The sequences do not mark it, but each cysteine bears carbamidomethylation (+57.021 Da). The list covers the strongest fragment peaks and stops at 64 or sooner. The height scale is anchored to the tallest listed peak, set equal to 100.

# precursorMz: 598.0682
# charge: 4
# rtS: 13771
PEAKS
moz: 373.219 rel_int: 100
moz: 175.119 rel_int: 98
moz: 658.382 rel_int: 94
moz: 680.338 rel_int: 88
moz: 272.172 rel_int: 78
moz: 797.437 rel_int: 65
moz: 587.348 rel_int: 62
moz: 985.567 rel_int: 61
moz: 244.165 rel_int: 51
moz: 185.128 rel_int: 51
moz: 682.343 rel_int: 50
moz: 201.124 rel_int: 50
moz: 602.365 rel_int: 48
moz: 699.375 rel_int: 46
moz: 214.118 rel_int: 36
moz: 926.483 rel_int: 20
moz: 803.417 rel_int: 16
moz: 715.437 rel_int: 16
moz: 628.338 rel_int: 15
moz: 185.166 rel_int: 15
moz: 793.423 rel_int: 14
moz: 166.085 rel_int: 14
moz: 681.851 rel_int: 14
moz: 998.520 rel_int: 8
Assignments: 175.119 y1 +R, 373.219 y3 +PT, 587.348 y5 +TL, 658.382 y6 +A, 985.567 y9 +DVL, 214.118 b3 +AAA, 185.128 internal IA
Interpretation: AAAFDGNFIAANQIDVLATLPTR (confidence 0.90)
Modifications: none
Mass error: -0.0 ppm
Intensity explained: 45%
Cleavages seen: 6 of 22
From protein: Large ribosomal subunit protein uL10 (rplJ, Q88QP3)
Organism: Pseudomonas putida
Stretches of unproven order: F4-I14, D15-L17, T19-L20, P21-T22

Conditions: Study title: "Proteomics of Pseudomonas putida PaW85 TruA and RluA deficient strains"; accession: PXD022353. The sample comes from Pseudomonas putida KT2440. Sample conditions: strain: PaW85 (KT2440 isogenic); material: whole cells; genotype: wild type; medium: M9 glucose + casamino acids; time: mid-log phase. Proteolysis: trypsin. The instrument used was LTQ Orbitrap XL.